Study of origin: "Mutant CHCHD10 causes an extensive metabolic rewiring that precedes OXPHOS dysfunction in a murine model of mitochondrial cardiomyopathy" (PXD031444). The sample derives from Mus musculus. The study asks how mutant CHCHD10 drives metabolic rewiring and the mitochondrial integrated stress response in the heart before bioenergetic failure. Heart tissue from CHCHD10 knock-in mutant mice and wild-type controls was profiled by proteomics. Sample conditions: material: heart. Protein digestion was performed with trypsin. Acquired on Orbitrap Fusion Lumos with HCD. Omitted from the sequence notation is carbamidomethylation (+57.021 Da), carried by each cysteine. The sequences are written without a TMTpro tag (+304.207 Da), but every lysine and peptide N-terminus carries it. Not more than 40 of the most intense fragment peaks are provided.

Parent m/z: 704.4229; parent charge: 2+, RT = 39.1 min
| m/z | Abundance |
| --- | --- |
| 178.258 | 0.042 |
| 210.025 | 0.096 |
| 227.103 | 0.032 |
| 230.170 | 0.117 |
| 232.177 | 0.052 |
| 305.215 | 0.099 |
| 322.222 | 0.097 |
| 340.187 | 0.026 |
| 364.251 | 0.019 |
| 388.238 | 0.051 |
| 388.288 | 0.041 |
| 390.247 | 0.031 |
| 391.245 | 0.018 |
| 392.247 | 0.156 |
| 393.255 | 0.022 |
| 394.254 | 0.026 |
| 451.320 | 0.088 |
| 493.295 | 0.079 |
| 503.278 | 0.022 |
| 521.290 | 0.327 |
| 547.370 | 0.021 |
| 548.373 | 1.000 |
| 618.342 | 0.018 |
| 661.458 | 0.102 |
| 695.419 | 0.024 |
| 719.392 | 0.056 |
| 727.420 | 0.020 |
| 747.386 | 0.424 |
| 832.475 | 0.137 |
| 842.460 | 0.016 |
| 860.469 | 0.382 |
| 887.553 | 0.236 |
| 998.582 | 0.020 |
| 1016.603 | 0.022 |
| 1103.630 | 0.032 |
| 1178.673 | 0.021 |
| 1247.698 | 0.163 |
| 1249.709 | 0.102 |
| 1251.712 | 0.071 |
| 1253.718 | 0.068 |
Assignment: SELPEPK
Est. probability: 80%
Not ruled out: -
Neutral mass: 1406.831 Da
Annotated peaks: PE internal = 227.103, cleaved tag = 305.215, ELP internal = 340.187, a1 = 364.251, b1 = 392.247, y1 = 451.320, a2 = 493.295, b2-H2O = 503.278, b2 = 521.290, y2 = 548.373, parent-H2O++ = 695.419, a5 = 832.475, b5-H2O = 842.460, b5 = 860.469, y5 = 887.553, y6-H2O = 998.582, y6 = 1016.603